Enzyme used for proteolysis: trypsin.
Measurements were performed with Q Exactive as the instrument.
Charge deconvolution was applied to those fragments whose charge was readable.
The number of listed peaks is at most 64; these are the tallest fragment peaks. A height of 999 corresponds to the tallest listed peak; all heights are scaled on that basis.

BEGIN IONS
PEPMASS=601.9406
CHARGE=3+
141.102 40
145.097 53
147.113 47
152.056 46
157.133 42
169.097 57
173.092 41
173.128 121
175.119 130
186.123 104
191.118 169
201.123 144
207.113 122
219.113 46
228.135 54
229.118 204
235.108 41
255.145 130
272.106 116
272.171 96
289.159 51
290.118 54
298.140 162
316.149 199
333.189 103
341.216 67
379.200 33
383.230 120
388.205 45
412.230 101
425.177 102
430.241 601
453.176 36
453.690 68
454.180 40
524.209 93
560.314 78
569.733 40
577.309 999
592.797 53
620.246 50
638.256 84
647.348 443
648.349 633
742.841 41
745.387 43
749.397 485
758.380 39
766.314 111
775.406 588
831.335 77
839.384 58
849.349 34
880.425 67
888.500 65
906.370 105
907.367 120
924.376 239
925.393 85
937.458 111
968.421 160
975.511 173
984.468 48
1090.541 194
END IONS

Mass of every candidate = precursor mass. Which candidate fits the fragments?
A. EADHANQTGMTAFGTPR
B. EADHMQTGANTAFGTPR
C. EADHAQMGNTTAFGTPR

Option A. The number of matched b and y ions is 14 for A, 8 for B and 9 for C.

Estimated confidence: 99%
Peak identities: 173.092 -> a2, 175.119 -> y1, 191.118 -> AF-CO internal, 207.113 -> y4-NH3^2, 219.113 -> AF internal, 255.145 -> y2-NH3, 272.106 -> TGM-H2O internal, 272.171 -> y2, 289.159 -> y5^2, 290.118 -> TGM internal, 412.230 -> y4-H2O, 425.177 -> b8-H2O^2, 430.241 -> y4, 453.176 -> b4, 453.690 -> b9-H2O^2, 454.180 -> b9-NH3^2, 524.209 -> b5, 569.733 -> b11-H2O^2, 577.309 -> y5, 620.246 -> b6-H2O, 638.256 -> b6, 648.349 -> y6, 749.397 -> y7, 766.314 -> b7, 849.349 -> b8-H2O, 880.425 -> y8, 906.370 -> b9-H2O, 907.367 -> b9-NH3, 924.376 -> b9, 937.458 -> y9